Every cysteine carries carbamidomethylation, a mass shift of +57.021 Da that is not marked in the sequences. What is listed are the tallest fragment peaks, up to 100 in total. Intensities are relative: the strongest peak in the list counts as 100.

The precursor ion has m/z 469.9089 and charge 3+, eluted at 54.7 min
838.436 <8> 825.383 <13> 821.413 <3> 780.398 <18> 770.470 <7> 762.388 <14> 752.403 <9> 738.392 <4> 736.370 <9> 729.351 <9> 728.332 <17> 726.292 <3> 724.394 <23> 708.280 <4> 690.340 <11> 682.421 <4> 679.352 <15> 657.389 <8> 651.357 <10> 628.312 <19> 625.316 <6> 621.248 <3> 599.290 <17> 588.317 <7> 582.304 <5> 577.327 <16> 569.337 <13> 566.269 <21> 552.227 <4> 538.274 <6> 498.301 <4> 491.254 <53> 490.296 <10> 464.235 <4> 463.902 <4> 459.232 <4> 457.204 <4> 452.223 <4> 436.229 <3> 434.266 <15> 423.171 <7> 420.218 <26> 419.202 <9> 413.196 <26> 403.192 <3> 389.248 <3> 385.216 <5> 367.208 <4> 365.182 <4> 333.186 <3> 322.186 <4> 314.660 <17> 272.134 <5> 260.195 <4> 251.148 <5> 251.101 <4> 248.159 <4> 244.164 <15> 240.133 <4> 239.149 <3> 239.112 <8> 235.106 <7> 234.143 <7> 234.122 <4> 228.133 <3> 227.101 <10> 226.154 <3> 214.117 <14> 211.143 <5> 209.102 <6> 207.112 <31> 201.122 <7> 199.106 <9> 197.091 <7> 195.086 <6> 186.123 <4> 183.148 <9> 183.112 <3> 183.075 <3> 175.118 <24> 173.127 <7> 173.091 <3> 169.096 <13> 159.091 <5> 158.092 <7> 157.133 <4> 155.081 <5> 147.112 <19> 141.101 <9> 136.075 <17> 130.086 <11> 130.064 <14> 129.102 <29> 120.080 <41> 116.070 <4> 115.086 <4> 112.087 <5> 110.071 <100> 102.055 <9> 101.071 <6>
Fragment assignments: 110.071 imm(H) | 491.254 y_5+ | 120.080 imm(F) | 420.218 y_4+ | 175.118 y_1+ | 566.269 b_4+ | 628.312 y_6+ | 780.398 b_6+ | 314.660 y_6++ | 679.352 b_5+ | 762.388 b_6-H2O+ | 651.357 a_5+ | 419.202 b_3+ | 752.403 a_6+ | 158.092 y_1-NH3+ | 538.274 a_4+ | 272.134 b_2+ | 112.087 imm(R-NH3) | 464.235 prec-NH3+++ | 365.182 y_7++ | 459.232 b_7++ | 463.902 prec-H2O+++ | 333.186 y_3+ | 403.192 y_4-NH3+
Best hit: RDFFLTHASSAR
Match probability: 0.99
Calculated monoisotopic mass: 1406.7055 Da | Mass error: -0.4 ppm | Share of listed intensity explained: 40% | Backbone bonds with an ion: 9 of 11 | Measured neutral mass: 1406.705 Da | Order taken from the database: R1-D2, S10-A11

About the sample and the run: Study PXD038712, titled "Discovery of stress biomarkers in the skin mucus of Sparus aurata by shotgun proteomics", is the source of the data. Sample from Sparus aurata. Sample conditions: material: skin mucus; treatment: hypoxia. Proteins were proteolysed with trypsin. Acquired on Q Exactive.